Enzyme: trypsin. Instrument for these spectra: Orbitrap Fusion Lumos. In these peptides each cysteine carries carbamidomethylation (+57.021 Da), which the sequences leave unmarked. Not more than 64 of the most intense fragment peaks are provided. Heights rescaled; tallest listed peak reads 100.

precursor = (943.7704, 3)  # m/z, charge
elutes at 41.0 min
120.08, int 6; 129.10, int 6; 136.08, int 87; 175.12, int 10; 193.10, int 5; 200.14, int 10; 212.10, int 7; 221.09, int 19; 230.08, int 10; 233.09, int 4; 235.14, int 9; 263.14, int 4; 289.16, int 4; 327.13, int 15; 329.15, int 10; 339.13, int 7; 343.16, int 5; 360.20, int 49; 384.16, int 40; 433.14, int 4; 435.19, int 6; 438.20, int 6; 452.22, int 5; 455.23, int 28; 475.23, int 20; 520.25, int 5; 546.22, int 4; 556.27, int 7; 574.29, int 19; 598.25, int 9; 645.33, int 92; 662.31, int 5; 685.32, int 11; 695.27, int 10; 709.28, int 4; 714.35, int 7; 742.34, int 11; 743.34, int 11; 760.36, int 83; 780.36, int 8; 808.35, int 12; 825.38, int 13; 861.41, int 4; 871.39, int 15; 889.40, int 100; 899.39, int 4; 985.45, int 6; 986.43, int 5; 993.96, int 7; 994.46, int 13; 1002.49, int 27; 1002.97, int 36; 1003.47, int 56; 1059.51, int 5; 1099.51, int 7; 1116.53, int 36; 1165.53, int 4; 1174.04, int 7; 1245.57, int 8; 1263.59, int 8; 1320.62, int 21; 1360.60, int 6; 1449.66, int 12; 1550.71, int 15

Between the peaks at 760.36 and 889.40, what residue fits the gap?
The observed gap, 129.04, agrees with the residue mass of glutamate (E), 129.04.

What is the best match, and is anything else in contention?
YGYVDNLPNDKTEGFNIEN[+0.9840]AVDANR (near certain)

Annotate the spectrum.
120.08 (imm. F), 136.08 (imm. Y), 175.12 (y1), 193.10 (a2), 212.10 (internal PN), 221.09 (b2), 230.08 (internal DN), 235.14 (internal YV-CO), 263.14 (internal YV), 289.16 (y2), 327.13 (internal PND), 329.15 (internal VDN), 343.16 (internal DNL), 360.20 (y3), 384.16 (b3), 435.19 (internal GYVD), 455.23 (internal PNDK), 475.23 (y4), 556.27 (internal PNDKT), 574.29 (y5), 598.25 (b5), 645.33 (y6), 685.32 (internal PNDKTE), 695.27 (b6-NH3), 742.34 (y7-H2O), 743.34 (y7-NH3), 760.36 (y7), 808.35 (b7-NH3), 825.38 (b7), 871.39 (y8-H2O), 889.40 (y8), 985.45 (y9-NH3), 993.96 (y18-H2O²⁺), 994.46 (y18-NH3²⁺), 1002.49 (y9), 1002.97 (y18²⁺), 1003.47 (y18²⁺ iso1), 1059.51 (y19²⁺), 1099.51 (y10-NH3), 1116.53 (y10), 1165.53 (y21-NH3²⁺), 1174.04 (y21²⁺), 1263.59 (y11), 1320.62 (y12), 1449.66 (y13), 1550.71 (y14)